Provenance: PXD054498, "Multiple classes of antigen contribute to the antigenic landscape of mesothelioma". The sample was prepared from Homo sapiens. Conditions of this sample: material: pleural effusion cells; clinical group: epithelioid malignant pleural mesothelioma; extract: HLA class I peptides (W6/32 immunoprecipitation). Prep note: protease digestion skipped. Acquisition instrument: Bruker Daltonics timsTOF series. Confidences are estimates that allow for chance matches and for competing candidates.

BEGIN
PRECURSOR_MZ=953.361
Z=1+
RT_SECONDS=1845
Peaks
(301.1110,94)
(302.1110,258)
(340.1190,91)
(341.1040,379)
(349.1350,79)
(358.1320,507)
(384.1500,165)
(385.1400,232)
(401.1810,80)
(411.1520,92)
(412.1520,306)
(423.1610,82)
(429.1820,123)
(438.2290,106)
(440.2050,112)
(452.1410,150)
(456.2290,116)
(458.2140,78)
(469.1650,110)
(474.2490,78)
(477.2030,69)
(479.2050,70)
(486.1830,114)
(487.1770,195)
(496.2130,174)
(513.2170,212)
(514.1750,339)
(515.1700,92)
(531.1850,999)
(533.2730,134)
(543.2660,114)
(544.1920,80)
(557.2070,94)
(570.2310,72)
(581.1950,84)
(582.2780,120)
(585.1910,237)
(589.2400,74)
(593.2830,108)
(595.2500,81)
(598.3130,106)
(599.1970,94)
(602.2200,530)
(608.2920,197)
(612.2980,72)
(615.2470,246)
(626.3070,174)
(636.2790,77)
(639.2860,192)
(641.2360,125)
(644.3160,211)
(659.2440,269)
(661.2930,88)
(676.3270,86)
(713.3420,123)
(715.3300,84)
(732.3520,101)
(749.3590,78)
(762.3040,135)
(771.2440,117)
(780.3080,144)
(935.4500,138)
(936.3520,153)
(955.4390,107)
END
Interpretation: (+42.01)-MQNDAGEF (99%)
Matched intensity: 34%; Backbone bonds with an ion: 5 of 7; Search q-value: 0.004; Protein: Small ribosomal subunit protein eS21 (RPS21, P63220); Taxon: Homo sapiens; Observed mass: 952.354 Da
Peak identities: internal NDA at 301.1110, b2 at 302.1110, internal QND at 358.1320, b4 at 531.1850, b5-17 at 585.1910, b5 at 602.2200, b6-18 at 641.2360, b6 at 659.2440, y7-18 at 762.3040, b7-17 at 771.2440, y7 at 780.3080, parent-17 at 936.3520